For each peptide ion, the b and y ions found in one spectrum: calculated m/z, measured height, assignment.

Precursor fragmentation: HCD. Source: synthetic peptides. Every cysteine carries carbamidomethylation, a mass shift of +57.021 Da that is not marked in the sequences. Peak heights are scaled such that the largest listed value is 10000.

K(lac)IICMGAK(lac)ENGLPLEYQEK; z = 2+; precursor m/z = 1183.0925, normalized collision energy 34
147.113; 808 (y1)
276.155; 1075 (y2)
314.207; 4753 (b2)
404.214; 1257 (y3)
427.292; 2072 (b3)
567.277; 3210 (y4)
696.320; 634 (y5)
906.457; 10000 (y7)
1019.541; 721 (y8)
1076.562; 1541 (y9)
1190.605; 1307 (y10)
1319.648; 974 (y11)
1519.764; 674 (y12)
1647.822; 982 (y14)

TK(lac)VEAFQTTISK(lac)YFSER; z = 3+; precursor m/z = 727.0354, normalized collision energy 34
175.119; 1989 (y1)
201.123; 2224 (b3^2)
302.171; 3157 (b2)
304.162; 563 (y2)
374.697; 674 (b6^2)
391.194; 1912 (y3)
401.239; 1545 (b3)
438.727; 270 (b7^2)
451.224; 474 (y6^2)
530.282; 892 (b4)
538.262; 2488 (y4)
596.316; 158 (b10^2)
601.319; 3076 (b5)
701.325; 4707 (y5)
748.388; 1761 (b6)
876.446; 548 (b7)
901.441; 2773 (y6)
988.473; 10000 (y7)
1101.557; 3643 (y8)
1202.605; 1757 (y9)
1303.653; 1218 (y10)

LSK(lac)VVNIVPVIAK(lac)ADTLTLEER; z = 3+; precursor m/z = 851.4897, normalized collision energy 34
175.119; 3489 (y1)
201.123; 574 (b2)
217.106; 364 (y3^2)
300.192; 580 (b5^2)
304.162; 2957 (y2)
357.213; 348 (b6^2)
401.239; 2374 (b3)
413.755; 656 (b7^2)
433.204; 1688 (y3)
463.289; 1436 (b8^2)
500.308; 2493 (b4)
511.816; 281 (b9^2)
546.288; 1567 (y4)
599.376; 1445 (b5)
647.336; 4370 (y5)
653.411; 255 (b12^2)
713.419; 3250 (b6)
760.420; 1990 (y6)
814.449; 270 (y14^2)
826.503; 5103 (b7)
861.468; 4805 (y7)
925.572; 3320 (b8)
976.495; 8506 (y8)
1022.624; 353 (b9)
1047.532; 10000 (y9)
1121.693; 550 (b10)
1247.648; 4819 (y10)
1318.685; 5449 (y11)
1431.769; 2217 (y12)
1530.837; 373 (y13)
1627.890; 4482 (y14)